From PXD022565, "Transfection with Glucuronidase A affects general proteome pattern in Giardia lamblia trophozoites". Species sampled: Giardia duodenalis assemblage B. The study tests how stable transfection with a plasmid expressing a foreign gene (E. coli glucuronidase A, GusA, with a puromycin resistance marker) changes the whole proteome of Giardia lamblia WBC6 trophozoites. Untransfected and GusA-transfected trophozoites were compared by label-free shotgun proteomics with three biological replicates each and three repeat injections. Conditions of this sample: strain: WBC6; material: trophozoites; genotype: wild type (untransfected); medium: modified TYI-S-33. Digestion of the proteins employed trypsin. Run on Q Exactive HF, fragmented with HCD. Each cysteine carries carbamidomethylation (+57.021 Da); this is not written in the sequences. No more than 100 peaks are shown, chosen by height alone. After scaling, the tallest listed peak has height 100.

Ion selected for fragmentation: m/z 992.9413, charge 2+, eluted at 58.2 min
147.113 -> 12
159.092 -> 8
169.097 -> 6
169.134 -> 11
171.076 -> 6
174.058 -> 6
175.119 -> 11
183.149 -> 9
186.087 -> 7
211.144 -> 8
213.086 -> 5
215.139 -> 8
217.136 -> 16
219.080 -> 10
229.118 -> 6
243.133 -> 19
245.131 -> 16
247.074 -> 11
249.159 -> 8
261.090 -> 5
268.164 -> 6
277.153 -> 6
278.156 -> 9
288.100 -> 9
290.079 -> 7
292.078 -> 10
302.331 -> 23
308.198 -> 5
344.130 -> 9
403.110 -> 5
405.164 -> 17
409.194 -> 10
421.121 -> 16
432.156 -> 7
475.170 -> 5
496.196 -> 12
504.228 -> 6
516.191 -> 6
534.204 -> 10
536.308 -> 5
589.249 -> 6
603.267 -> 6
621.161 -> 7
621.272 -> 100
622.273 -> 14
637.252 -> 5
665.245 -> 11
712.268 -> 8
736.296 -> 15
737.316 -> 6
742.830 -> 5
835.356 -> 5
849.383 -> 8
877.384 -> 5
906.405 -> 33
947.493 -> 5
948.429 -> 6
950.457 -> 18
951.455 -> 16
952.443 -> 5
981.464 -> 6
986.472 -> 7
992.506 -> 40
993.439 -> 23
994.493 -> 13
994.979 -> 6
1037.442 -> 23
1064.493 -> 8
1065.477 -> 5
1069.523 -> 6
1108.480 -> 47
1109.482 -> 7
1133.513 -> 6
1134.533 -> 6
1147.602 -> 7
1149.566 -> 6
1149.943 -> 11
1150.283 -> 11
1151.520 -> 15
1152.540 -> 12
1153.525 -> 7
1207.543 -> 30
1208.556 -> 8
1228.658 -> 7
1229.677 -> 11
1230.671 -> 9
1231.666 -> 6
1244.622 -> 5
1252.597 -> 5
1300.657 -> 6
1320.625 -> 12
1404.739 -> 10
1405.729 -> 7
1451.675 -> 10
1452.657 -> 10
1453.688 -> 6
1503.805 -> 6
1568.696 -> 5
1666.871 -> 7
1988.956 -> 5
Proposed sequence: LMECMLVAMGIDPDMMK
Conf.: 98%
Also possible: none close
Calculated mass: 1983.8670 Da
Share of listed intensity explained: 43%
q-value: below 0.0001
Protein's organism: Giardia duodenalis
Fragment ions: 147.113 y1, 217.136 a2, 245.131 b2, 278.156 y2, 344.130 int. PDM, 403.110 int. MEC-H2O, 405.164 int. CML, 409.194 y3, 421.121 int. MEC, 475.170 int. PDMM, 504.228 int. CMLV, 516.191 b4-H2O, 534.204 b4, 603.267 y5-H2O, 621.272 y5, 622.273 y5 isotope, 637.252 a5, 665.245 b5, 736.296 y6, 849.383 y7, 906.405 y8, 948.429 b8, 1037.442 y9, 1108.480 y10, 1109.482 y10 isotope, 1207.543 y11, 1208.556 y11 isotope, 1320.625 y12, 1451.675 y13